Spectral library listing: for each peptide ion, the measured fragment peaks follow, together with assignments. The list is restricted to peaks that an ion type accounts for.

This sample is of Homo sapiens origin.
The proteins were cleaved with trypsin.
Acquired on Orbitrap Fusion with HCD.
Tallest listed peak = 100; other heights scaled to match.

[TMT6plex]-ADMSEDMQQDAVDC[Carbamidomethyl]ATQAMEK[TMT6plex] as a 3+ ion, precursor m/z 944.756
BEGIN PEAKS
101.071  6 imm. Q
104.053  13 imm. M
230.170  19 tag ion
244.093  14 int. QD
276.064  6 int. DC[Carbamidomethyl]
315.130  7 int. QDA
372.151  10 int. QQD
376.275  39 y1
416.235  10 b2
505.319  36 y2
547.275  10 b3
634.310  10 b4
636.359  54 y3
707.396  65 y4
763.350  31 b5
818.434  9 y5-NH3
835.455  29 y5
878.377  100 b6
936.503  42 y6
1007.539  17 y7
1009.417  67 b7
1026.446  6 y16-H2O 2+
1109.479  8 a8
1137.476  55 b8
1167.572  18 y8
1264.591  6 y9-H2O
1265.544  14 b9
1282.595  42 y9
1380.559  26 b10
1451.598  22 b11
1550.669  17 b12
1665.692  9 b13
END PEAKS
Estimated confidence: 0.99

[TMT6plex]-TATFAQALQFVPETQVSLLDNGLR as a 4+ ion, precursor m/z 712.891
BEGIN PEAKS
101.071  33 imm. Q
120.081  49 imm. F
175.119  24 y1
227.103  36 int. PE
230.170  28 tag ion
242.150  22 int. LQ
375.203  19 int. QFV
456.210  27 int. PETQ
459.267  39 y4
503.303  24 b3
555.277  20 int. PETQV
574.295  38 y5
650.372  85 b4
687.379  60 y6
721.405  51 b5
800.460  33 y7
849.467  41 b6
887.495  100 y8
920.502  87 b7
986.558  51 y9
1033.588  30 b8
1407.781  29 b11
1441.760  42 y13
END PEAKS
Estimated confidence: 0.99

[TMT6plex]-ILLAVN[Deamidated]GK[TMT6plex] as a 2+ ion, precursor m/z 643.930
BEGIN PEAKS
230.170  80 tag ion
315.259  35 a1
343.254  66 b1
376.276  21 y1
428.344  5 a2
433.297  100 y2
456.339  59 b2
541.427  5 a3
548.325  30 y3
569.423  45 b3
634.923  6 prec-H2O 2+
640.461  38 b4
647.393  29 y4
718.431  50 y5
739.529  16 b5
831.516  36 y6
854.556  38 b6
944.599  44 y7
END PEAKS
Estimated confidence: 0.99

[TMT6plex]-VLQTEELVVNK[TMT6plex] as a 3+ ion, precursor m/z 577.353
BEGIN PEAKS
102.055  11 imm. E
230.170  12 tag ion
231.097  4 int. TE
241.081  3 int. EE-H2O
259.092  12 int. EE
329.238  5 b1
360.139  4 int. TEE
376.275  23 y1
442.323  8 b2
473.292  7 y2-NH3
490.319  72 y2
570.381  20 b3
572.358  5 y3-NH3
589.387  82 y3
653.419  8 b4-H2O
671.429  19 b4
688.456  24 y4
800.472  27 b5
901.520  8 a6
929.514  100 b6
1014.603  4 a7
1042.599  39 b7
1141.665  8 b8
END PEAKS
Estimated confidence: 0.99